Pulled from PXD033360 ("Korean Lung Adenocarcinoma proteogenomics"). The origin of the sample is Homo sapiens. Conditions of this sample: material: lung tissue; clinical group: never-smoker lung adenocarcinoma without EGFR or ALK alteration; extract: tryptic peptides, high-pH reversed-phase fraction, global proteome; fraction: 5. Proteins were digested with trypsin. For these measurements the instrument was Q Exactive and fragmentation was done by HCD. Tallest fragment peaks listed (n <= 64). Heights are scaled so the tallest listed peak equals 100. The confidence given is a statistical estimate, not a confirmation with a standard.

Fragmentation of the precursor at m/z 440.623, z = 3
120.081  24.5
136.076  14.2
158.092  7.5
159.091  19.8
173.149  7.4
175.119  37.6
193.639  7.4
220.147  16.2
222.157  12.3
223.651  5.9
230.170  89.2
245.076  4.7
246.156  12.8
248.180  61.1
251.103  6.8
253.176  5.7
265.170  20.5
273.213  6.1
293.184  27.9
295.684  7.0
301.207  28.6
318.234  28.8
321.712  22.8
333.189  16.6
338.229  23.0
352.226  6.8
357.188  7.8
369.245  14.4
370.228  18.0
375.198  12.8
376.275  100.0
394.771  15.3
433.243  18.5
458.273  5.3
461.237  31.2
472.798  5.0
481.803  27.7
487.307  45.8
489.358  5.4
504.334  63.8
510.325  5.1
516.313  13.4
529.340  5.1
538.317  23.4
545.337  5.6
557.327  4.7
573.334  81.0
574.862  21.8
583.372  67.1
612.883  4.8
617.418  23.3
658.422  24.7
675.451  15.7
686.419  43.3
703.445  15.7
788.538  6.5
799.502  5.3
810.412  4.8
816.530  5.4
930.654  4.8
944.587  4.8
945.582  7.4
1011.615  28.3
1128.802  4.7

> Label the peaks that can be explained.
[(376.28, "y1+ +K(+229.16)"), (504.33, "y2+ +Q"), (617.42, "y3+ +L"), (193.64, "b1++ +(+229.16)-R"), (295.68, "b3++ +FG"), (703.45, "b4+ +L"), (352.23, "b4++"), (816.53, "b5+ +L"), (944.59, "b6+ +Q"), (472.80, "b6++"), (487.31, "y2-NH3+"), (516.31, "b2-NH3+"), (573.33, "b3-NH3+"), (686.42, "b4-NH3+"), (799.50, "b5-NH3+"), (675.45, "a4+"), (788.54, "a5+"), (120.08, "immonium F"), (230.17, "whole tag")]

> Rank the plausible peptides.
(+229.16)-RFGLLQK(+229.16)
Chance of being right: 98%

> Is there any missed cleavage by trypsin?
The count is 1, after R1.

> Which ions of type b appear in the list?
b1, b3, b4, b5 and b6.

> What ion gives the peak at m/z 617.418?
The ion at m/z 617.418 is y3+, corresponding to the last 3 residues (LQK), charge 1+.

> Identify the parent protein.
1,25-dihydroxyvitamin D(3) 24-hydroxylase, mitochondrial (CYP24A1, Q07973), residues 223 to 229.